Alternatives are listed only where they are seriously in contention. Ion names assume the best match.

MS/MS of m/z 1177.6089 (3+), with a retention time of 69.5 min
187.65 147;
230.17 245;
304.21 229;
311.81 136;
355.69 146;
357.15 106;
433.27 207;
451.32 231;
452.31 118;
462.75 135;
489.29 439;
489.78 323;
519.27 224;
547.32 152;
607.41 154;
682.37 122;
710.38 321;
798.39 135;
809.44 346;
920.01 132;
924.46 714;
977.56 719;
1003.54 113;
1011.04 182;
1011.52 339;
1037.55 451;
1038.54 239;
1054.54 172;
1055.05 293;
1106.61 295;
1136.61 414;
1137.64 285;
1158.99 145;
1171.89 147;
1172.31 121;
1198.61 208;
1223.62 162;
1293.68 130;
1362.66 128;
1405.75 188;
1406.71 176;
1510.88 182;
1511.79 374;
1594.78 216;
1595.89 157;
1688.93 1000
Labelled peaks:
451.32 → y1 +K(tmtpro)
607.41 → y2 +R
304.21 → y2++
977.56 → y6
489.29 → y6++
1106.61 → y7 +E
1011.04 → y16++
1054.54 → y17++ +S
433.27 → b1 +(tmtpro)-Q
547.32 → b2 +N
710.38 → b3 +Y
809.44 → b4 +V
924.46 → b5 +D
1037.55 → b6 +L
1136.61 → b7 +V
1293.68 → b9-NH3
1405.75 → b10-H2O
682.37 → a3
1055.05 → y17++ M+1
Peptide call: (tmtpro)-QNYVDLVSSLSPSLESSSQVEPGTDRK(tmtpro)
Conf.: almost certain, 99%
PTMs: a TMTpro tag on the N-terminus and a TMTpro tag on K27
Chemical formula: C139[13C]14H250N36[15N]4O54
Calculated mass: 3529.8397 Da
Precursor mass error: -9.9 ppm
Protein's organism: Homo sapiens
Observed mass: 3529.805 Da
Order not shown by the fragments: S8-L10, P12-V20, P22-D25

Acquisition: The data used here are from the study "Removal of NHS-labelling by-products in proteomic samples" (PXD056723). Organisms in this study: Homo sapiens and Bos taurus. Experimental condition: strain: Expi293; material: cell line tryptic peptides; treatment: Tris quench. Enzyme: trypsin. The mass spectrometer used was Orbitrap Ascend, with HCD as the fragmentation method.